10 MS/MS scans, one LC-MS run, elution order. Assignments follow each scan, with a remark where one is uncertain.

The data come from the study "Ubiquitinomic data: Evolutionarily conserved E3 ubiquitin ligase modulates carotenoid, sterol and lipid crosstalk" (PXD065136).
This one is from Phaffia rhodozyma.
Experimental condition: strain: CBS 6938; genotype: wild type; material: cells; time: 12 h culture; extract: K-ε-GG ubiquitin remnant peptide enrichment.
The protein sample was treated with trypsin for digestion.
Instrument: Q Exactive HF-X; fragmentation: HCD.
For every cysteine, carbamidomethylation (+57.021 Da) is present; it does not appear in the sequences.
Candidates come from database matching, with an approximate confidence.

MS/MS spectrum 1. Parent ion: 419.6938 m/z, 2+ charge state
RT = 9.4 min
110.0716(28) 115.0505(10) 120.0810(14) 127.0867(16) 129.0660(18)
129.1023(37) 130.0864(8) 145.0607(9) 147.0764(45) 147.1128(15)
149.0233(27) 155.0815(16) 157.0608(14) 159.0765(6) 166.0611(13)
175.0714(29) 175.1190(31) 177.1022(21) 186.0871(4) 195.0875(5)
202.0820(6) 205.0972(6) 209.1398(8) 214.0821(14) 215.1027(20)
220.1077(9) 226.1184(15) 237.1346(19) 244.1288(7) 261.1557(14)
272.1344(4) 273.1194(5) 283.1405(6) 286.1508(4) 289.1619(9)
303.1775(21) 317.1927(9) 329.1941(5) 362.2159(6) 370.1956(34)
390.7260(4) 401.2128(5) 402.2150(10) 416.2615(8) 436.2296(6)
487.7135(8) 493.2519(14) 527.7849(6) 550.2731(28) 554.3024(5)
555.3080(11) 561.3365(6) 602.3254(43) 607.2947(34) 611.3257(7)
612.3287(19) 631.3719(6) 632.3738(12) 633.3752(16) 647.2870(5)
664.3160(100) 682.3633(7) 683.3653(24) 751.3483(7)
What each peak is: 120.0810 imm F, 147.0764 a2, 157.0608 b2-18, 175.0714 b2, 175.1190 y1, 202.0820 int. SGG, 214.0821 b3-18, 272.1344 y2-17, 289.1619 y2, 436.2296 y3, 493.2519 y4, 550.2731 y5, 607.2947 y6, 647.2870 y7-17, 664.3160 y7, 751.3483 y8
Match: SSGGGGFNR
P(correct): 99%
Error: +0.1 ppm; Backbone bonds with an ion: 8 of 8; Measured neutral mass: 837.373 Da

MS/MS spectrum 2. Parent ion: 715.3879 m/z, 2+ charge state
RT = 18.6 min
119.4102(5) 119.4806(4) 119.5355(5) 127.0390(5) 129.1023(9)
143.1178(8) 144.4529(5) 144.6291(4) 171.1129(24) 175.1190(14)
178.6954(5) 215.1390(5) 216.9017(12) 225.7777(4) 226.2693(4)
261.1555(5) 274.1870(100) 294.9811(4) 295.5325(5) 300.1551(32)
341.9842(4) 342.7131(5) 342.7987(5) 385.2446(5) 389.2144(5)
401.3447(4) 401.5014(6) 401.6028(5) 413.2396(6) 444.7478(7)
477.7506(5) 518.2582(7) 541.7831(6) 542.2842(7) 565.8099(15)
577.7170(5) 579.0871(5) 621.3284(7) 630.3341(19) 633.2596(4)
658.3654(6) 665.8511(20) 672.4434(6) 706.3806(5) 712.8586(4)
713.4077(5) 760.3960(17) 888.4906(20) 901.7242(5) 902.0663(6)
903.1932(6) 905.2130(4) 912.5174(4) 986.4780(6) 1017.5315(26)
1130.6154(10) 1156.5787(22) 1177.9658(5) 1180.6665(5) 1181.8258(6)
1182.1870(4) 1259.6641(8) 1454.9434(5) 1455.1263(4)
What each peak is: 143.1178 a2, 171.1129 b2, 175.1190 y1, 274.1870 y2, 300.1551 b3, 385.2446 a4, 389.2144 y3, 413.2396 b4, 444.7478 y6^2, 518.2582 y4, 542.2842 b5, 565.8099 y8^2, 621.3284 y9-18^2, 630.3341 y9^2, 665.8511 y10^2, 706.3806 parent-18^2, 760.3960 y5, 888.4906 y6, 912.5174 b7, 1017.5315 y7, 1130.6154 y8, 1156.5787 b9, 1259.6641 y9
Match: VAEIEKK[+114.0429]EDVR
P(correct): 99%
Error: +2.8 ppm; Backbone bonds with an ion: 10 of 10; Measured neutral mass: 1428.761 Da

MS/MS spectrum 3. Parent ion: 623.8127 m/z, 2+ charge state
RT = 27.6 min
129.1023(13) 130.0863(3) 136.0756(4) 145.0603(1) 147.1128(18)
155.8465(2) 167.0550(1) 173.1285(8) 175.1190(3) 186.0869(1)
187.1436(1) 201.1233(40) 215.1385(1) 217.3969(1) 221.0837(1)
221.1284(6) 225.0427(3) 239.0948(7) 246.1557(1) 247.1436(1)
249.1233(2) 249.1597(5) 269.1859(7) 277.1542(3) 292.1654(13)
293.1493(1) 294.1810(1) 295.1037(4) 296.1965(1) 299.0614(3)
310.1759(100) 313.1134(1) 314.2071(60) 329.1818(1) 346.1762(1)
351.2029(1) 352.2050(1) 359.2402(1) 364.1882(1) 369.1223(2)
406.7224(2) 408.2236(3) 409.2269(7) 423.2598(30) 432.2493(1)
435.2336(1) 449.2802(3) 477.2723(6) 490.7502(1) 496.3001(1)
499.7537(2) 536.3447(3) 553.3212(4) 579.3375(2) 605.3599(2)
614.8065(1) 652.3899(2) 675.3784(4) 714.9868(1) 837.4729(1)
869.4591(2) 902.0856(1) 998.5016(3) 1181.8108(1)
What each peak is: 175.1190 y1, 221.1284 a2, 249.1233 b2, 406.7224 y7^2, 435.2336 y8^2, 490.7502 y9-18^2, 499.7537 y9^2, 614.8065 parent-18^2, 675.3784 y6, 869.4591 y8, 998.5016 y9
Match: TFEGHSNSVLR
P(correct): 90%
Error: +0.5 ppm; Backbone bonds with an ion: 5 of 10; Measured neutral mass: 1245.611 Da

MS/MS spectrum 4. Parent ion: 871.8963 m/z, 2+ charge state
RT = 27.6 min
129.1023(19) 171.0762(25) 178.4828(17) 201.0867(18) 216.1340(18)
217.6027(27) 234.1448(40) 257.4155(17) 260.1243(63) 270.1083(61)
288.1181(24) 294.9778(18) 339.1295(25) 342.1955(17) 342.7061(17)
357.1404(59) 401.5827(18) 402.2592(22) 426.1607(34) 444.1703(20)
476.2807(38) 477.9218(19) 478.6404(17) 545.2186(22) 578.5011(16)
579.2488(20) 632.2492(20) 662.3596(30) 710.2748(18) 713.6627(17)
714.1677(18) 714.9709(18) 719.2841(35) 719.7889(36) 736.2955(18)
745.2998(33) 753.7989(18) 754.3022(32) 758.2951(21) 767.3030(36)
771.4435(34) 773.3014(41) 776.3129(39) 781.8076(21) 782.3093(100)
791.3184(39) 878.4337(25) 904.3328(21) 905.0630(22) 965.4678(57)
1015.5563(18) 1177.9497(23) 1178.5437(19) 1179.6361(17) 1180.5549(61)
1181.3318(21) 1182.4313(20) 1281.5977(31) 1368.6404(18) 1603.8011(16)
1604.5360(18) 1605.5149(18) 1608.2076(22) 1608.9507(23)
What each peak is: 129.1023 y1-18, 201.0867 b2, 216.1340 y2-18, 234.1448 y2, 260.1243 a3, 270.1083 b3-18, 288.1181 b3, 357.1404 b4-18, 444.1703 b5-18, 476.2807 y3, 545.2186 b6-18, 632.2492 b7-18, 662.3596 y4, 878.4337 y6, 965.4678 y7, 1180.5549 y9, 1281.5977 y10, 1368.6404 y11
Match: [+42.0106]-ASSSSTSQSSEWK[+114.0429]SK
P(correct): 99%
Error: +1.5 ppm; Backbone bonds with an ion: 10 of 14; Measured neutral mass: 1741.778 Da

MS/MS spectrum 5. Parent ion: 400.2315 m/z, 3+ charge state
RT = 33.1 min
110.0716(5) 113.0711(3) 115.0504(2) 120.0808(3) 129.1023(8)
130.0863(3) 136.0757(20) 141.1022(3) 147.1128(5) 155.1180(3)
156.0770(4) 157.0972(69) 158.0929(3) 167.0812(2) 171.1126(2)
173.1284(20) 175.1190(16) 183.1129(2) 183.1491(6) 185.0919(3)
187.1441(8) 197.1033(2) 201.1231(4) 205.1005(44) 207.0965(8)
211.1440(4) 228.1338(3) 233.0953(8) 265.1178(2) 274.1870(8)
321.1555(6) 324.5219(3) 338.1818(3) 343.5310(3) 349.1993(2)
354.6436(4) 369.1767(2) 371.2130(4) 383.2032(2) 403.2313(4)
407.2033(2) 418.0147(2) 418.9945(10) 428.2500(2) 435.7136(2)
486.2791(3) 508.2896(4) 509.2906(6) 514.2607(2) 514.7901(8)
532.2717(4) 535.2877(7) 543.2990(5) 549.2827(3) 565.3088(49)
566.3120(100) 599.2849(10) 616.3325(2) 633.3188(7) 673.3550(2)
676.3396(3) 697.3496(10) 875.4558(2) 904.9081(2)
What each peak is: 158.0929 y1-17, 175.1190 y1, 183.1491 a2, 211.1440 b2, 274.1870 y2, 403.2313 y3, 514.2607 y4-18, 532.2717 y4, 543.2990 y8^2, 633.3188 y5, 875.4558 y6
Match: LPLK[+114.0429]TEEVR
P(correct): 90%
Error: +0.8 ppm; Backbone bonds with an ion: 8 of 8; Measured neutral mass: 1197.673 Da

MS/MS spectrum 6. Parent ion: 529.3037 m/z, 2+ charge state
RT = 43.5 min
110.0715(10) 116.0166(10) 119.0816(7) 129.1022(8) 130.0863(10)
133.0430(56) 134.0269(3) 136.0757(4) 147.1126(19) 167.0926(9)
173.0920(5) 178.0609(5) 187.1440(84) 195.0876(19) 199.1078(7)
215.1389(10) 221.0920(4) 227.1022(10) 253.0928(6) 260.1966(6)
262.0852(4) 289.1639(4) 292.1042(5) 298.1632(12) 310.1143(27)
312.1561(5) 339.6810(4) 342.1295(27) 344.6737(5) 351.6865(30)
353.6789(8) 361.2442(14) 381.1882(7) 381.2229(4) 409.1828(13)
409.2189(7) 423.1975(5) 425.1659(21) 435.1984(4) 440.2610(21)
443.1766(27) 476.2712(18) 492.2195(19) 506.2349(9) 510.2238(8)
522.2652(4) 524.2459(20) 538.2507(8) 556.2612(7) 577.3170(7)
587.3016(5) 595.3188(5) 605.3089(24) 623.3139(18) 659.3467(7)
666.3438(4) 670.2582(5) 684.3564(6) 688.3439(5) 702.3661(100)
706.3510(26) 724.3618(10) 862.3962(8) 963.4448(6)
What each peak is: 173.0920 b2, 659.3467 y5
Match: TALIIDQQR
P(correct): 55%
Runners-up: VPRQTESLK (confidence 15%)
The evidence is split between these peptides.
Measured neutral mass: 1056.593 Da
Likely co-fragmented peptide: TIGHDVTCPEDTIK (3+), giving 147.1126 y1, 215.1389 b2, 260.1966 y2, 361.2442 y3, 409.2189 b4, 476.2712 y4, 524.2459 b5, 623.3139 b6, 702.3661 y6, 724.3618 b7, 862.3962 y7, 963.4448 y8

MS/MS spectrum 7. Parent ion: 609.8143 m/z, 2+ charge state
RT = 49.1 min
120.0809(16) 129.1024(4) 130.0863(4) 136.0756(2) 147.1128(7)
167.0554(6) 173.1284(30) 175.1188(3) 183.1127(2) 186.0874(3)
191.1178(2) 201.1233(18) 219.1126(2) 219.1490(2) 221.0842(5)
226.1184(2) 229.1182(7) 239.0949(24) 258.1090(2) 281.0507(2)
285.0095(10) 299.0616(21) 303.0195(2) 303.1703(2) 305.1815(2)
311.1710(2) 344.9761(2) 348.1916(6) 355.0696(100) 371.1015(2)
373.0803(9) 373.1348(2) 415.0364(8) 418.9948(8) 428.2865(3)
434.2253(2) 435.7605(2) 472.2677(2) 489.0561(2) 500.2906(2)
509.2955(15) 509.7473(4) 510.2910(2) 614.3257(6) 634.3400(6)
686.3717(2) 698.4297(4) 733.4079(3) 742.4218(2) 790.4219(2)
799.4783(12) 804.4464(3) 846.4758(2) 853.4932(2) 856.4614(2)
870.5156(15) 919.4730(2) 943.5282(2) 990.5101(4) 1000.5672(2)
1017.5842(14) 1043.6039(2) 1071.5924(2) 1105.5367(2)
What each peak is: 129.1024 y1-18, 130.0863 y1-17, 147.1128 y1, 201.1233 a2, 229.1182 b2, 305.1815 y3, 434.2253 y4, 634.3400 y6, 733.4079 y7, 804.4464 y8, 919.4730 y9, 990.5101 y10, 1105.5367 y11
Match: LDADAVSIEASK
P(correct): 90%
Error: +0.1 ppm; Backbone bonds with an ion: 9 of 11; Measured neutral mass: 1217.614 Da

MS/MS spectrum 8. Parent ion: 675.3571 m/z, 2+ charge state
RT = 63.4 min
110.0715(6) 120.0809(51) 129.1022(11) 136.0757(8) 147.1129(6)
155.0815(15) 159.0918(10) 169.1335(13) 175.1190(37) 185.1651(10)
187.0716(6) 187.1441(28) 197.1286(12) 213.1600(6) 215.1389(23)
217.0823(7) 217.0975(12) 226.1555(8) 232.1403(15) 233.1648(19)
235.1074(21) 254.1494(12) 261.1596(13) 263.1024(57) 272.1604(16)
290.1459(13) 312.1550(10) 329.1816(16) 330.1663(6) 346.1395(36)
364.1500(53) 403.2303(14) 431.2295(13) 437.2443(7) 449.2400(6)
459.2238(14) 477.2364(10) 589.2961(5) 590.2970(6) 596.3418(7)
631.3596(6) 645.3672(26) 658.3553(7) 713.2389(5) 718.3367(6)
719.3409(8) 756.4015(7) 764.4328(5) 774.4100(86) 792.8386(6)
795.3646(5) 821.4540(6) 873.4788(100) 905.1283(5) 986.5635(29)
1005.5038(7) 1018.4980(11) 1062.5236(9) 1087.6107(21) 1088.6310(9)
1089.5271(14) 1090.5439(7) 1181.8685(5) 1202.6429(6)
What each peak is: 120.0809 imm F, 175.1190 y1, 185.1651 int. LV-28, 187.1441 int. TL-28, 197.1286 int. TL-18, 213.1600 int. LV, 215.1389 int. TL, 217.0823 int. DT, 235.1074 a2, 263.1024 b2, 290.1459 y2, 312.1550 int. DTL-18, 330.1663 int. DTL, 346.1395 b3-18, 364.1500 b3, 403.2303 y3, 437.2443 y6^2, 449.2400 a4, 459.2238 b4-18, 477.2364 b4, 645.3672 y4, 756.4015 y5-18, 774.4100 y5, 873.4788 y6, 986.5635 y7, 1087.6107 y8, 1202.6429 y9
Match: FDTLVEK[+114.0429]IDR
P(correct): 99%
Error: +0.7 ppm; Backbone bonds with an ion: 9 of 9; Measured neutral mass: 1348.700 Da

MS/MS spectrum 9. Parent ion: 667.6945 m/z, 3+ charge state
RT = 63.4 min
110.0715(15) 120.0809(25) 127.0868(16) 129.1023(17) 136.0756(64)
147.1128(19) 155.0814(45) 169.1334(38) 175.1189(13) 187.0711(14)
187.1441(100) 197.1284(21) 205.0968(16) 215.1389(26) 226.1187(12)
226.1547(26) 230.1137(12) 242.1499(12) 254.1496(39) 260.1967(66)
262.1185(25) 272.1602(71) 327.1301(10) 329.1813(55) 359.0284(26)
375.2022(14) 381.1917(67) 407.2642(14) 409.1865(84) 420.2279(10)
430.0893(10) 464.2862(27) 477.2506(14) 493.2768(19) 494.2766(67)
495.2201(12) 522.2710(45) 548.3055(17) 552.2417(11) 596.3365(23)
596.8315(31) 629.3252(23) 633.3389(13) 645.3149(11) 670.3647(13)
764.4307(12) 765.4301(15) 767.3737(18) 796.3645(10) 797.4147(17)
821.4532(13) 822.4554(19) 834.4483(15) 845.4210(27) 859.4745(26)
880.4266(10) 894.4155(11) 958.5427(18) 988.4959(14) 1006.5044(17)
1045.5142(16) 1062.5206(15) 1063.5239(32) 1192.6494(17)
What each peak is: 110.0715 imm H, 120.0809 imm F, 136.0756 imm Y, 175.1189 y1, 522.2710 b9^2, 548.3055 y9^2, 596.8315 y10^2, 670.3647 y11^2, 834.4483 y14^2, 859.4745 y7, 958.5427 y8, 1192.6494 y10
Match: LGYTQVFPHVGANTK[+114.0429]VR
P(correct): 90%
Error: +1.2 ppm; Backbone bonds with an ion: 7 of 16; Measured neutral mass: 2000.062 Da

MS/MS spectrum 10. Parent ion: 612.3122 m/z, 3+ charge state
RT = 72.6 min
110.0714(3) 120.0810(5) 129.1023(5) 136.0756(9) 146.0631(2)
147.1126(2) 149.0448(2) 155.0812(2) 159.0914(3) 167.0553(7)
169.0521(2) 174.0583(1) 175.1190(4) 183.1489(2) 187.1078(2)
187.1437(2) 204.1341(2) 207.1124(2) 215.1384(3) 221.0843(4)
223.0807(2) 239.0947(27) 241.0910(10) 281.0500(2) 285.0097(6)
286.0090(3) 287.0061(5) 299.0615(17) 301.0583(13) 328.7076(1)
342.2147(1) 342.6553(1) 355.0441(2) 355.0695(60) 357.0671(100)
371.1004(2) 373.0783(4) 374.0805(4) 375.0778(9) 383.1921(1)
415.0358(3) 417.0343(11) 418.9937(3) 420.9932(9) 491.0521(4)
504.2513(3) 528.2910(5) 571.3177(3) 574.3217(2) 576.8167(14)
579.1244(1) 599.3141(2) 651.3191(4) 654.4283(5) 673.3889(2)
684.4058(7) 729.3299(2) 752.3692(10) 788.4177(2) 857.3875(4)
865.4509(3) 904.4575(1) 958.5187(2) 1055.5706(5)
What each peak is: 110.0714 imm H, 120.0810 imm F, 136.0756 imm Y, 175.1190 y1, 504.2513 y4, 651.3191 y5, 729.3299 b6, 752.3692 y6, 857.3875 b7, 865.4509 y7
Match: YSNHNLQILTFNQSR
P(correct): 90%
Error: +1.4 ppm; Backbone bonds with an ion: 7 of 14; Measured neutral mass: 1833.915 Da